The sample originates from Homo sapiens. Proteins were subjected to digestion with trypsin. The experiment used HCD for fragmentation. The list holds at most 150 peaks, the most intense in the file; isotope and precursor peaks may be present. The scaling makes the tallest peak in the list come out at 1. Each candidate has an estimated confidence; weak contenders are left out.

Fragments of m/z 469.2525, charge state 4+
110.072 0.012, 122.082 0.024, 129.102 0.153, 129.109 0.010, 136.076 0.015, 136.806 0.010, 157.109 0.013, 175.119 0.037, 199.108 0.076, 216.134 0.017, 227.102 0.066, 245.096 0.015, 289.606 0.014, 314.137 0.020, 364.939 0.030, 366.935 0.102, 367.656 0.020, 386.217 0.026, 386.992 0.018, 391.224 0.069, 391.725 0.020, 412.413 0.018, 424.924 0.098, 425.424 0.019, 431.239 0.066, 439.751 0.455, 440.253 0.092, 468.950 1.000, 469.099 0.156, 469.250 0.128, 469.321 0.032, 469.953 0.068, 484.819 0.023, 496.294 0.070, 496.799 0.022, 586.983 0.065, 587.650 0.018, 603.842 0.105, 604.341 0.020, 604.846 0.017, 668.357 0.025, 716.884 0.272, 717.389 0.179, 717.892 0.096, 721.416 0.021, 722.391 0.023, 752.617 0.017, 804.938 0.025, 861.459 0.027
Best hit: PESKPESQIPPQRPQR
ID confidence: very high, 99%
Modifications: none; Share of listed intensity explained: 48%; Bonds covered: 9 of 15; From protein: Ras GTPase-activating protein-binding protein 1 (G3BP1, Q13283)
Ion assignments: 175.119: y1 +R; 391.224: y6^2; 439.751: y7^2 +P; 496.294: y8^2 +I; 603.842: y10^2 +SQ; 668.357: y11^2 +E; 716.884: y12^2 +P; 227.102: b2 +PE; 314.137: b3 +S; 157.109: y1-18; 861.459: y7-17; 431.239: y7-17^2; 199.108: a2; 469.250: parent^4; 216.134: SK internal; 391.725: y6^2 iso1; 440.253: y7^2 iso1; 496.799: y8^2 iso1; 604.341: y10^2 iso1; 604.846: y10^2 iso2; 717.389: y12^2 iso1; 717.892: y12^2 iso2